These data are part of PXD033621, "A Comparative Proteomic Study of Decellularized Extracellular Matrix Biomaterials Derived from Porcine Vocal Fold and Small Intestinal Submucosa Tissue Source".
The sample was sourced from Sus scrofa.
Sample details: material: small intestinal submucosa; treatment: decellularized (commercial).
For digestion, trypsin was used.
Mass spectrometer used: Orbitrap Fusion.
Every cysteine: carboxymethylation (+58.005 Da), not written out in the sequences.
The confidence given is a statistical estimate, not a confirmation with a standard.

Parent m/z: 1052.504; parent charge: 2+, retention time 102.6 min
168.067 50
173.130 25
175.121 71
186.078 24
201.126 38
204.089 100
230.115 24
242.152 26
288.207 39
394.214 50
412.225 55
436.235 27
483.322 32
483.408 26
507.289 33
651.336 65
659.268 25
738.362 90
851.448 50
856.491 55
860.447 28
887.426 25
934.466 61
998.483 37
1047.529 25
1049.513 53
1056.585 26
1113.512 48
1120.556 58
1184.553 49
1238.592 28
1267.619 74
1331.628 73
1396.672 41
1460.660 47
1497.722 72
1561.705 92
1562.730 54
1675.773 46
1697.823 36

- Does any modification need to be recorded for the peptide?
  Yes. Present: oxidation on M12.

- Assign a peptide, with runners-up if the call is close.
  AGTLSITEFADM(ox)LSGSAGGFR
ID confidence: 0.99

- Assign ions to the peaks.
  175.121: y1, 230.115: b3, 412.225: b5-H2O, 436.235: y4, 738.362: y8, 851.448: y9, 998.483: y10, 1049.513: y11-CH4SO, 1113.512: y11, 1120.556: y12-CH4SO, 1184.553: y12, 1267.619: y13-CH4SO, 1331.628: y13, 1396.672: y14-CH4SO, 1460.660: y14, 1497.722: y15-CH4SO, 1561.705: y15, 1697.823: y17-CH4SO

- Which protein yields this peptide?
  Plectin (A0A8D0NHE9), residues 4983 to 5003 (shared; other genes: 29).

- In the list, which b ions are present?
  b3.